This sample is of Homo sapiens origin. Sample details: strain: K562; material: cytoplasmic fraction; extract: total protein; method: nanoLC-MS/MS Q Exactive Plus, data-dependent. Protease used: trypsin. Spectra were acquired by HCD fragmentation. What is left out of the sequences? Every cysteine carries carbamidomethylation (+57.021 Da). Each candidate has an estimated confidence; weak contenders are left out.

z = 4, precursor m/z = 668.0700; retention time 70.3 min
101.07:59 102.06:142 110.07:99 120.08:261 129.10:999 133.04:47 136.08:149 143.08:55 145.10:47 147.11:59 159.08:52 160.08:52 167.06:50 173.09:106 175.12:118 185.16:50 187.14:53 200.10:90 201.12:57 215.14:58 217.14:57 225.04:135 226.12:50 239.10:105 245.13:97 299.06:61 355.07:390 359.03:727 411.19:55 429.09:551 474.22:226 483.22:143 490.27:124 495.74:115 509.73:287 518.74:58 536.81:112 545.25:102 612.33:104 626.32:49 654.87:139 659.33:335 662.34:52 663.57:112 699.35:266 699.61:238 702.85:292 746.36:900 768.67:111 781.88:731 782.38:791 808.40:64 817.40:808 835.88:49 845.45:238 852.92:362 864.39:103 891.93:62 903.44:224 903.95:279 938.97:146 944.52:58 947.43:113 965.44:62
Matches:
1) KASATCSSATAAASSGLEEWTSRSPR (probable, 90%)
Molecular formula: C108H177N35O42S | Matched intensity: 53% | Backbone bonds with an ion: 9 of 25 | Source protein: OTU domain-containing protein 5 (OTUD5, Q96G74) | Position in protein: 429-454 | Neutral mass: 2668.251 Da | Order not fixed by the main ion series: K1-S8, G16-P25
Assigned peaks:
102.06	immonium E
133.04	immonium C(cam)
143.08	AA internal
145.10	AT-CO internal
159.08	AS internal
173.09	AT internal
175.12	y1
474.22	b10-H2O^2
483.22	b10^2
509.73	b11-H2O^2
518.74	b11^2
545.25	b12-H2O^2
659.33	y11^2
663.57	prec-H2O^4
702.85	y12^2
746.36	y13^2
781.88	y14^2
782.38	y14^2 isotope
808.40	y15-H2O^2
817.40	y15^2
852.92	y16^2
864.39	b9
903.44	y17^2
903.95	y17^2 isotope
938.97	y18^2
947.43	b10-H2O
965.44	b10